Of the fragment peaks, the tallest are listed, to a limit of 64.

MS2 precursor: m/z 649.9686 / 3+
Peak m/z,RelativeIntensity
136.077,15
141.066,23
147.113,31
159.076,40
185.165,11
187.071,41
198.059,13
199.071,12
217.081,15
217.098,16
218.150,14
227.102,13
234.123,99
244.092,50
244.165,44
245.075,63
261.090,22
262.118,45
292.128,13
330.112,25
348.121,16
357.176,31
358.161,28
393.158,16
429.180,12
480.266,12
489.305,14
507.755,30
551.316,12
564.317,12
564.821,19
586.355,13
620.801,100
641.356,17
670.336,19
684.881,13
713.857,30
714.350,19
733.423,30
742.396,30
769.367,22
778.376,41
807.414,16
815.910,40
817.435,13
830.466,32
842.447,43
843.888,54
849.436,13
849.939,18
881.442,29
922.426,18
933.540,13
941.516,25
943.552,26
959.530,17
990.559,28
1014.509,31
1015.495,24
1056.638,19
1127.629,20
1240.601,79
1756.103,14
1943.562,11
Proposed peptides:
* NFMESVPEPRPSEWDK	99%
PTMs: none; Elemental formula: C86H126N22O28S; Calculated mass: 1946.8833 Da; Precursor error: +0.4 ppm; Matched intensity: 37%; Bonds covered: 8 of 15; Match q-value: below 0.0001; Observed mass: 1946.884 Da; Order not shown by the fragments: N1-F2, P7-E8, P9-W14
Fragment matches: 620.801 = y10++, 234.123 = a2, 1240.601 = y10, 843.888 = b14++, 262.118 = b2, 778.376 = y13++, 1014.509 = y8, 147.113 = y1, 507.755 = y8++, 713.857 = y12++, 330.112 = MES-H2O internal, 769.367 = y13-H2O++, 670.336 = y11++, 348.121 = MES internal, 393.158 = b3

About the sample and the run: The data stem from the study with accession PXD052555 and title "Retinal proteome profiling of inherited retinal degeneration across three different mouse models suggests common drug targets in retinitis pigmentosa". Organism: Mus musculus. The sample: material: retina; genotype: wild type; health: healthy; time: postnatal day 38; setting: dark rearing to postnatal day 28, then cyclic light rearing for 9 days; sex: male. The proteins had been digested by trypsin. The instrument in this experiment was Q Exactive; ions were fragmented by HCD.